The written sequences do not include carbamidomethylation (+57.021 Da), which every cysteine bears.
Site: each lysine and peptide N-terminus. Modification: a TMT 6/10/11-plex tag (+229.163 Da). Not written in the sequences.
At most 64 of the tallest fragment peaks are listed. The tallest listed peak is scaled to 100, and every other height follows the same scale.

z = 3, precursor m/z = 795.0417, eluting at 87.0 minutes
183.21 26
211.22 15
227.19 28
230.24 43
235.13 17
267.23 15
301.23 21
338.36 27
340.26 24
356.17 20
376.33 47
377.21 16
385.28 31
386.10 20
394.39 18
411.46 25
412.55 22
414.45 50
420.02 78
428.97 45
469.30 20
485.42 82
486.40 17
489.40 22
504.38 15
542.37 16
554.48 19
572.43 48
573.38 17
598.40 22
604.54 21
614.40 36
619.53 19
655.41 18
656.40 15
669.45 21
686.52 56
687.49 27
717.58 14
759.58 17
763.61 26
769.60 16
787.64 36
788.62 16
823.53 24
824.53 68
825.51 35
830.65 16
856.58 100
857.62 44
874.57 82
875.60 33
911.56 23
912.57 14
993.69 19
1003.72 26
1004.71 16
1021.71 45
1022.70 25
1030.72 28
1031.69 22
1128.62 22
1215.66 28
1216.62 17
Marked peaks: 227.19 is y2 | 301.23 is b1 | 356.17 is y3 | 414.45 is b2 | 485.42 is b3 or y4 | 554.48 is b4-H2O | 572.43 is b4 | 573.38 is b4 iso1 | 614.40 is y5 | 619.53 is b10-H2O^2 | 686.52 is b5 | 687.49 is b5 iso1 | 759.58 is a6 | 769.60 is b6-H2O | 787.64 is b6 | 788.62 is b6 iso1 | 824.53 is y7 | 825.51 is y7 iso1 | 856.58 is b7-H2O | 857.62 is b7-H2O iso1 | 874.57 is b7 | 875.60 is b7 iso1 | 911.56 is y8 | 912.57 is y8 iso1 | 993.69 is a8 | 1003.72 is b8-H2O | 1021.71 is b8 | 1022.70 is b8 iso1 | 1128.62 is y10 | 1215.66 is y11 | 1216.62 is y11 iso1
Potential peptides: {"ALASNTSFFSGCSPIEEEAH": "very high"}
Molecular formula: C100[13C]4H156N25[15N]O36S; Theoretical neutral mass: 2382.1001 Da; Precursor error: +1.3 ppm; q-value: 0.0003; Observed mass: 2382.103 Da; Order taken from the database: A3-S4, G11-C12, P14-I15, A19-H20

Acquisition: Biological source: Homo sapiens. Enzymatic digestion was performed using trypsin. Which instrument and fragmentation? Orbitrap Fusion and HCD. Expect fragment mass errors of up to 0.5 m/z.